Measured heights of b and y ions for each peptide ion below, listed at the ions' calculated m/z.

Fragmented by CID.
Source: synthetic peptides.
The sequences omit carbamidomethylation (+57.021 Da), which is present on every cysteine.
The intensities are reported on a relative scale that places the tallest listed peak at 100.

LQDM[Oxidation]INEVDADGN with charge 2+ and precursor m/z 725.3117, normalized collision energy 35
#1 242.150|3 b2
#2 305.109|7 y3
#3 357.177|1 b3
#4 376.146|8 y4
#5 491.173|59 y5
#6 504.212|4 b4
#7 590.242|23 y6
#8 617.296|33 b5
#9 719.284|1 y7
#10 731.339|8 b6
#11 833.327|25 y8
#12 860.382|30 b7
#13 946.411|5 y9
#14 959.450|100 b8
#15 1074.477|25 b9
#16 1093.447|3 y10
#17 1145.514|18 b10
#18 1208.474|7 y11
#19 1260.541|13 b11
#20 1317.563|5 b12
#21 1336.532|1 y12

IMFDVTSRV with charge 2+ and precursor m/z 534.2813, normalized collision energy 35
#1 245.132|29 b2
#2 274.187|3 y2
#3 281.171|1 y5²⁺
#4 361.219|10 y3
#5 392.200|6 b3
#6 412.219|7 y7²⁺
#7 462.267|50 y4
#8 475.742|77 b8²⁺
#9 477.739|5 y8²⁺
#10 507.227|9 b4
#11 561.336|13 y5
#12 606.296|13 b5
#13 676.362|21 y6
#14 707.343|4 b6
#15 794.375|1 b7
#16 823.431|100 y7
#17 950.476|6 b8
#18 954.471|5 y8

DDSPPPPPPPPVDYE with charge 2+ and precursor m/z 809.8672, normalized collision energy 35
#1 231.061|4 b2
#2 311.124|13 y2
#3 318.093|11 b3
#4 415.146|14 b4
#5 426.151|10 y3
#6 512.199|27 b5
#7 525.219|7 y4
#8 609.251|46 b6
#9 622.272|26 y5
#10 706.304|48 b7
#11 719.325|44 y6
#12 803.357|2 b8
#13 816.377|16 y7
#14 900.410|21 b9
#15 913.430|78 y8
#16 997.463|31 b10
#17 1010.483|100 y9
#18 1094.515|4 b11
#19 1107.536|33 y10
#20 1193.584|28 b12
#21 1204.589|25 y11
#22 1301.641|47 y12
#23 1308.611|28 b13
#24 1388.673|2 y13
#25 1471.674|5 b14

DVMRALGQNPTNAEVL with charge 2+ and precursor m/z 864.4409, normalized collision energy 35
#1 346.143|1 b3
#2 360.213|1 y3
#3 431.250|2 y4
#4 436.226|1 b8²⁺
#5 493.248|1 b9²⁺
#6 502.244|3 b4
#7 541.774|1 b10²⁺
#8 545.293|1 y5
#9 573.281|4 b5
#10 592.298|1 b11²⁺
#11 646.341|1 y6
#12 649.320|4 b12²⁺
#13 684.838|9 b13²⁺
#14 686.365|26 b6
#15 691.873|3 y13²⁺
#16 743.387|28 b7
#17 743.393|28 y7
#18 749.359|50 b14²⁺
#19 757.393|3 y14²⁺
#20 798.894|100 b15²⁺
#21 806.927|1 y15²⁺
#22 857.436|1 y8
#23 871.445|19 b8
#24 985.488|38 b9
#25 985.495|38 y9
#26 1042.516|16 y10
#27 1082.541|1 b10
#28 1155.600|3 y11
#29 1183.589|7 b11
#30 1226.638|2 y12
#31 1297.632|9 b12
#32 1368.669|7 b13
#33 1382.739|1 y13
#34 1497.711|3 b14
#35 1596.780|1 b15
#36 1612.848|1 y15

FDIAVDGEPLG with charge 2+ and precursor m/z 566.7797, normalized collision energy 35
#1 189.123|1 y2
#2 263.103|1 b2
#3 286.176|15 y3
#4 376.187|4 b3
#5 415.219|5 y4
#6 447.224|7 b4
#7 472.240|14 y5
#8 546.292|100 b5
#9 587.267|93 y6
#10 661.319|8 b6
#11 686.336|4 y7
#12 718.341|4 b7
#13 757.373|10 y8
#14 847.383|12 b8
#15 870.457|1 y9
#16 944.436|4 b9
#17 985.484|1 y10

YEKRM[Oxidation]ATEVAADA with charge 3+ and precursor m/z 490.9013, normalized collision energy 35
#1 205.082|6 y2
#2 211.108|1 b3²⁺
#3 276.119|1 y3
#4 293.113|1 b2
#5 347.156|1 y4
#6 362.676|1 b5²⁺
#7 398.195|1 b6²⁺
#8 421.208|1 b3
#9 446.225|3 y5
#10 448.718|1 b7²⁺
#11 513.240|1 b8²⁺
#12 562.774|6 b9²⁺
#13 575.267|1 y6
#14 577.309|1 b4
#15 589.795|1 y11²⁺
#16 598.292|17 b10²⁺
#17 633.811|29 b11²⁺
#18 654.317|1 y12²⁺
#19 676.315|1 y7
#20 691.324|100 b12²⁺
#21 724.345|1 b5
#22 747.352|1 y8
#23 795.382|1 b6
#24 1025.472|1 b8

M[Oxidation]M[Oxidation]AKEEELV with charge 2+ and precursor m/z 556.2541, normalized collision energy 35
#1 231.170|5 y2
#2 295.078|3 b2
#3 312.130|1 b5²⁺
#4 360.213|1 y3
#5 366.115|2 b3
#6 373.700|1 y6²⁺
#7 376.651|2 b6²⁺
#8 409.219|1 y7²⁺
#9 441.173|17 b7²⁺
#10 482.736|1 y8²⁺
#11 494.210|1 b4
#12 497.715|100 b8²⁺
#13 618.298|1 y5
#14 623.253|2 b5
#15 746.393|2 y6
#16 752.295|3 b6
#17 817.430|5 y7
#18 881.338|20 b7
#19 964.466|1 y8
#20 994.422|7 b8

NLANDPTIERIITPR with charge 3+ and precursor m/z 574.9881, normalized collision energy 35
#1 175.119|1 y1
#2 187.113|1 y3²⁺
#3 228.134|10 b2
#4 243.655|1 y4²⁺
#5 272.172|1 y2
#6 299.171|5 b3
#7 300.197|1 y5²⁺
#8 373.219|1 y3
#9 378.248|1 y6²⁺
#10 413.214|1 b4
#11 442.769|2 y7²⁺
#12 486.303|1 y4
#13 499.311|2 y8²⁺
#14 528.241|2 b5
#15 549.835|1 y9²⁺
#16 598.362|14 y10²⁺
#17 599.388|15 y5
#18 619.330|1 b11²⁺
#19 625.294|1 b6
#20 655.875|6 y11²⁺
#21 675.872|1 b12²⁺
#22 712.896|32 y12²⁺
#23 726.342|1 b7
#24 726.396|1 b13²⁺
#25 748.415|100 y13²⁺
#26 755.489|1 y6
#27 774.923|1 b14²⁺
#28 804.957|1 y14²⁺
#29 839.426|1 b8
#30 884.531|1 y7
#31 968.468|1 b9

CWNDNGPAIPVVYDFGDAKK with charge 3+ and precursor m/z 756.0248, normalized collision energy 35
#1 231.140|2 y4²⁺
#2 275.208|1 y2
#3 333.184|5 y6²⁺
#4 346.245|3 y3
#5 347.117|10 b2
#6 461.160|5 b3
#7 461.272|5 y4
#8 472.230|4 y8²⁺
#9 518.293|8 y5
#10 521.764|10 y9²⁺
#11 571.298|4 y10²⁺
#12 576.187|12 b4
#13 619.824|90 y11²⁺
#14 665.362|21 y6
#15 676.366|9 y12²⁺
#16 690.230|9 b5
#17 747.252|25 b6
#18 760.411|3 y14²⁺
#19 780.389|8 y7
#20 788.922|42 y15²⁺
#21 845.944|32 y16²⁺
#22 903.457|32 y17²⁺
#23 915.341|15 b8
#24 943.452|14 y8
#25 960.479|100 y18²⁺
#26 1028.425|12 b9
#27 1042.520|13 y9
#28 1053.518|6 y19²⁺
#29 1060.481|7 b19²⁺
#30 1125.478|2 b10
#31 1141.589|6 y10
#32 1224.547|3 b11
#33 1238.642|40 y11
#34 1323.615|1 b12
#35 1351.726|1 y12
#36 1422.763|1 y13
#37 1486.678|1 b13
#38 1601.705|1 b14
#39 1805.795|1 b16
#40 1805.907|1 y17

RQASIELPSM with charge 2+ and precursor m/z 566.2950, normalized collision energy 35
#1 237.090|4 y2
#2 285.167|1 b2
#3 334.143|72 y3
#4 343.185|1 b6²⁺
#5 356.204|1 b3
#6 399.727|2 b7²⁺
#7 443.236|1 b4
#8 447.227|11 y4
#9 448.253|8 b8²⁺
#10 491.769|8 b9²⁺
#11 556.320|5 b5
#12 576.270|1 y5
#13 685.363|12 b6
#14 689.354|1 y6
#15 776.386|1 y7
#16 798.447|100 b7
#17 847.423|1 y8
#18 895.500|1 b8
#19 982.532|3 b9

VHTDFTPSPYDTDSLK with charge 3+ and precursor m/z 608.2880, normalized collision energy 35
#1 227.108|1 b4²⁺
#2 237.135|4 b2
#3 260.197|1 y2
#4 282.155|1 y5²⁺
#5 338.182|1 b3
#6 339.669|1 y6²⁺
#7 347.229|2 y3
#8 351.166|4 b6²⁺
#9 399.693|2 b7²⁺
#10 421.201|3 y7²⁺
#11 443.209|22 b8²⁺
#12 453.209|1 b4
#13 462.256|2 y4
#14 469.727|93 y8²⁺
#15 491.735|3 b9²⁺
#16 513.243|1 y9²⁺
#17 561.769|100 y10²⁺
#18 563.304|6 y5
#19 573.267|5 b10²⁺
#20 600.278|9 b5
#21 630.780|2 b11²⁺
#22 678.330|6 y6
#23 681.304|1 b12²⁺
#24 685.827|1 y12²⁺
#25 701.325|58 b6
#26 738.818|1 b13²⁺
#27 743.341|1 y13²⁺
#28 782.334|1 b14²⁺
#29 793.865|1 y14²⁺
#30 798.378|11 b7
#31 838.876|1 b15²⁺
#32 841.394|8 y7
#33 862.394|1 y15²⁺
#34 885.410|29 b8
#35 938.447|35 y8
#36 982.463|1 b9
#37 1025.479|4 y9
#38 1122.531|4 y10
#39 1145.526|1 b10
#40 1223.579|1 y11
#41 1260.553|1 b11